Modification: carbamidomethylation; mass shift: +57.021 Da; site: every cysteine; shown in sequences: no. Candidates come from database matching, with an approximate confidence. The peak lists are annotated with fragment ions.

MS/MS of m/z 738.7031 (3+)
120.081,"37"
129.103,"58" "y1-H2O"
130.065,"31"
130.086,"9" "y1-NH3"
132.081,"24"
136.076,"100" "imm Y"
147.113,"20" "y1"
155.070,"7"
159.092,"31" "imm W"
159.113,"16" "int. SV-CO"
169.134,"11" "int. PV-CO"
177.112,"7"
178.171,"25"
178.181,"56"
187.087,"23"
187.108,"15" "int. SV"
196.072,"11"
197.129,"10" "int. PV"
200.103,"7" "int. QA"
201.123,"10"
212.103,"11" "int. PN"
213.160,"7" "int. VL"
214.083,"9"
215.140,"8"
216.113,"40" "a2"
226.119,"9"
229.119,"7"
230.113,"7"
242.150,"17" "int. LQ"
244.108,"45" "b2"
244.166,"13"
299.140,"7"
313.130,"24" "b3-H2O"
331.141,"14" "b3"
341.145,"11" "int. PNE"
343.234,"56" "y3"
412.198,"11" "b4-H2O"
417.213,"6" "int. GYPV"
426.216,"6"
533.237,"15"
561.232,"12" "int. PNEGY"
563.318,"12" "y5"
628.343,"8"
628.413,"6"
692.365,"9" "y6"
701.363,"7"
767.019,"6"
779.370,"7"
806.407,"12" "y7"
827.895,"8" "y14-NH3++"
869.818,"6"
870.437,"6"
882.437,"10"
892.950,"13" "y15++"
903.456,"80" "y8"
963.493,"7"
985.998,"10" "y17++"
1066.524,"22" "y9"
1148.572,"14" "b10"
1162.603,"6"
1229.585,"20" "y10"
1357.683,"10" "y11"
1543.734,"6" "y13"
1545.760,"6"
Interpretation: GWSVLQADKYYPNEGYPVK, 99%
Molecular formula: C104H148N24O30
Calculated monoisotopic mass: 2213.0793 Da
Precursor mass error: +3.7 ppm
Share of listed intensity explained: 66%
Cleavages seen: 13 of 18
Neutral mass: 2213.087 Da
Residues whose order the peaks leave open: G1-W2, L5-Q6, A7-D8, G15-Y16, P17-V18

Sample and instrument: Enzyme: trypsin. Fragmentation by HCD; spectra measured on Orbitrap Fusion Lumos.